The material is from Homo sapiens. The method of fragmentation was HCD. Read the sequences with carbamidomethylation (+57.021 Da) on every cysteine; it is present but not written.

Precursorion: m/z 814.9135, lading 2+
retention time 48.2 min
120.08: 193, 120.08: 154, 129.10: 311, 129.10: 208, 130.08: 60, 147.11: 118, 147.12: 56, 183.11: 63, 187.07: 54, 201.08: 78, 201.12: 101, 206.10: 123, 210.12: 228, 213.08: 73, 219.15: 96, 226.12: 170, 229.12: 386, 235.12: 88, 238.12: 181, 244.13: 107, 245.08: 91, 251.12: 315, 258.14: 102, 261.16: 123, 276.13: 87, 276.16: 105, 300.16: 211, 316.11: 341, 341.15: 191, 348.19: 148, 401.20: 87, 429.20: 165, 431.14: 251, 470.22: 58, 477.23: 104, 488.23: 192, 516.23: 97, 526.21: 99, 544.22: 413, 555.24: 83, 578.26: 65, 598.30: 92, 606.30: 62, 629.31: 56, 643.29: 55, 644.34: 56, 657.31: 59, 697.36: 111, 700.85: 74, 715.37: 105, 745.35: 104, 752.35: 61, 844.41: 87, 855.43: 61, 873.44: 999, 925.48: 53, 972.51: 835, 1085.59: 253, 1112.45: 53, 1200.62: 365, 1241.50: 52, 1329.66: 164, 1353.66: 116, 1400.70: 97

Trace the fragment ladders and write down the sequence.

The precursor appears at m/z 814.9135 with charge 2+; its neutral mass is 1627.812 Da.

Reading from the C-terminal end, the y series starts at water plus a proton (19.018):
y1 147.11: +128.09 = K
y2 276.16: +129.05 = E
y4 488.23: +212.07 = a gap (could be D + P, in either order)
y5 644.34: +156.11 = R
y6 715.37: +71.03 = A
y8 873.44: +158.07 = a gap (could be A + S, or G + T, in either order)
y9 972.51: +99.07 = V
y10 1085.59: +113.08 = L/I
y11 1200.62: +115.03 = D
y12 1329.66: +129.04 = E
y13 1400.70: +71.04 = A
What is left from the last y ion to MH+: 228.12 = a gap (could be D + L/I, or E + V, in either order)

b ions in order from the N-terminus, measured from a proton (1.007):
b2 229.12: +228.11 = a gap (could be D + L/I, or E + V, or M + P, in either order)
b3 300.16: +71.04 = A
b4 429.20: +129.04 = E
b5 544.22: +115.02 = D
b6 657.31: +113.09 = L/I
b ion 1353.66: +696.35 = a stretch of undetermined residues
From the last b ion up to MH+ less water: 257.15 = a gap (could be E + K, or R + T, in either order)

Partial sequence: {228.11}AEDLV{158.07}AR{212.07}EK. Leu and Ile weigh the same, so both are written L.

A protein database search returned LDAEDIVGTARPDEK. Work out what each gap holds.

228.11 Da is LD, whose residues add up to 228.111.
158.07 Da is GT, whose residues add up to 158.069.
212.07 Da is PD, whose residues add up to 212.080.
The whole peptide comes to 1627.805 Da, against 1627.812 measured.

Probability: 0.99
Assigned peaks: 130.08 = y1-17; 147.11 = y1; 201.12 = a2; 229.12 = b2; 245.08 = int. ED; 258.14 = y2-18; 276.16 = y2; 300.16 = b3; 316.11 = int. DAE; 401.20 = a4; 429.20 = b4; 431.14 = int. DAED; 470.22 = y4-18; 488.23 = y4; 516.23 = a5; 526.21 = b5-18; 544.22 = b5; 629.31 = a6; 644.34 = y5; 657.31 = b6; 697.36 = y6-18; 700.85 = y13(2+); 715.37 = y6; 855.43 = y8-18; 873.44 = y8; 972.51 = y9; 1085.59 = y10; 1200.62 = y11; 1329.66 = y12; 1353.66 = b13; 1400.70 = y13